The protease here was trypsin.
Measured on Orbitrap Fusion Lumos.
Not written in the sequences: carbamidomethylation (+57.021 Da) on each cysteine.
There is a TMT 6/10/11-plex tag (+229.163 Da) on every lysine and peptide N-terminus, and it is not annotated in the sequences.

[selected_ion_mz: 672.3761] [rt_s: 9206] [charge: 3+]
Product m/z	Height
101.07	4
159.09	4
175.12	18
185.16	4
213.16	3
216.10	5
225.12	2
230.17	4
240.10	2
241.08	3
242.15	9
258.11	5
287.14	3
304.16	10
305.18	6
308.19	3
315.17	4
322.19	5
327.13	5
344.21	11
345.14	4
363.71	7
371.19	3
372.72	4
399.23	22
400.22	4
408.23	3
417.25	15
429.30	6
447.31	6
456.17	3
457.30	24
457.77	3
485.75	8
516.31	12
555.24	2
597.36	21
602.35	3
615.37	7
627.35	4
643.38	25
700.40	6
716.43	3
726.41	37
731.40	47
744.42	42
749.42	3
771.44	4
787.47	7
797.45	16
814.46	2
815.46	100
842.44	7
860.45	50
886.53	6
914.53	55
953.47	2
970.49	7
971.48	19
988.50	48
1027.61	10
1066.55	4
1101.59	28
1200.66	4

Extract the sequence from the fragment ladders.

Precursor neutral mass is 2014.106 Da (m/z 672.3761, charge state 3+).

The y series is read from the C-terminus and starts from water plus a proton (19.018):
y1 175.12: +156.10 = R
y2 304.16: +129.04 = E
y3 417.25: +113.09 = L/I
y4 516.31: +99.06 = V
y6 731.40: +215.09 = maybe N + T, or Q + S; order not shown
y7 860.45: +129.05 = E
y8 988.50: +128.05 = Q
y9 1101.59: +113.09 = L/I
y10 1200.66: +99.07 = V
End of the y ladder to MH+: 814.45 = a gap (residues unknown)

b series (read from the N-terminus; start 1.007, a proton):
b1 344.21: +343.20 = N with the terminal +229.16
b2 457.30: +113.09 = L/I
b3 643.38: +186.08 = W
b4 744.42: +101.04 = T
b5 815.46: +71.04 = A
b6 914.53: +99.07 = V
b7 1027.61: +113.08 = L/I

From these steps alone: NLWTAVLQE<gap 215.09>VLER. L = Leu or Ile.

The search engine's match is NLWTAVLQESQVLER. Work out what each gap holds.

SQ weighs 215.091, for the gap of 215.09.
The whole peptide comes to 2014.105 Da, against 2014.106 measured.

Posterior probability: 99%
Fragment annotation: 101.07 Q immonium, 159.09 W immonium, 175.12 y1, 185.16 int. VL-CO, 213.16 int. VL, 216.10 int. SQ, 230.17 intact tag, 240.10 int. QE-H2O, 242.15 int. LQ, 258.11 int. QE, 287.14 y2-NH3, 304.16 y2, 315.17 int. SQV, 327.13 int. QES-H2O, 344.21 b1, 345.14 int. QES, 371.19 int. LQE, 400.22 y3-NH3, 417.25 y3, 429.30 a2, 457.30 b2, 485.75 y8-H2O^2, 516.31 y4, 627.35 y5-NH3, 643.38 b3, 716.43 a4, 726.41 b4-H2O, 731.40 y6, 744.42 b4, 787.47 a5, 797.45 b5-H2O, 815.46 b5, 842.44 y7-H2O, 860.45 y7, 886.53 a6, 914.53 b6, 970.49 y8-H2O, 971.48 y8-NH3, 988.50 y8, 1027.61 b7, 1101.59 y9, 1200.66 y10